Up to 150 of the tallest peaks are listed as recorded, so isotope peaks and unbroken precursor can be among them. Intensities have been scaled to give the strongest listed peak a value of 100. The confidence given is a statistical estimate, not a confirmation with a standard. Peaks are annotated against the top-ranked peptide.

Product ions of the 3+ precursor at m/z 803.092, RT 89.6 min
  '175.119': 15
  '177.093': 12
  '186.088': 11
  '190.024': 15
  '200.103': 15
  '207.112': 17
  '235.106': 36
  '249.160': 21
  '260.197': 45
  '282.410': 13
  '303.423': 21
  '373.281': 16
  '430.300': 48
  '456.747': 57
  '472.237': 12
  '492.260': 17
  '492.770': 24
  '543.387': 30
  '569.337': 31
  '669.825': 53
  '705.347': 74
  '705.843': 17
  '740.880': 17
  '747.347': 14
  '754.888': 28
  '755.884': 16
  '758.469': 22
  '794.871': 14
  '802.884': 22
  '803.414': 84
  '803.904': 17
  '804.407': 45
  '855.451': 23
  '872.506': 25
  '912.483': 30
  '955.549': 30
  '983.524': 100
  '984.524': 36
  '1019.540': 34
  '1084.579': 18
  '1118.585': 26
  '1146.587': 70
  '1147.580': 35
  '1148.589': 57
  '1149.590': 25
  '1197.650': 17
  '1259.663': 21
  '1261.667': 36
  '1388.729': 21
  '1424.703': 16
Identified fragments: 260.20 is y2 +LK, 373.28 is y3 +L, 430.30 is y4 +G, 543.39 is y5 +I, 758.47 is y7 +SQ, 872.51 is y8 +N, 1019.54 is y9 +M[+15.9949], 1148.59 is y10 +E, 1261.67 is y11 +L, 569.34 is b5, 855.45 is b8 +TGQ, 912.48 is b9 +G, 456.75 is b9++, 983.52 is b10 +A, 492.26 is b10++, 1146.59 is b11 +Y, 1259.66 is b12 +L, 1388.73 is b13 +E, 955.55 is y9-CH4SO, 1118.59 is a11, 186.09 is GQ internal, 207.11 is AY-CO internal, 235.11 is AY internal, 984.52 is b10 isotope, 1149.59 is y10 isotope
Hits:
1) RIEAVTGQGAYLEM[+15.9949]NSQIGLLK (99%)
Elemental formula: C104H175N29O34S
Monoisotopic mass: 2406.2577 Da
Intensity explained: 58%
Bonds covered: 13 of 21
Protein's organism: Bacillus atrophaeus

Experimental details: Sampled organism(s): Bacillus atrophaeus ATCC 9372. The sample: strain: ATCC 9372; material: spores; extract: SDS-PAGE single band, trypsin digest. Digestion protease: trypsin. Data acquired on Q Exactive HF.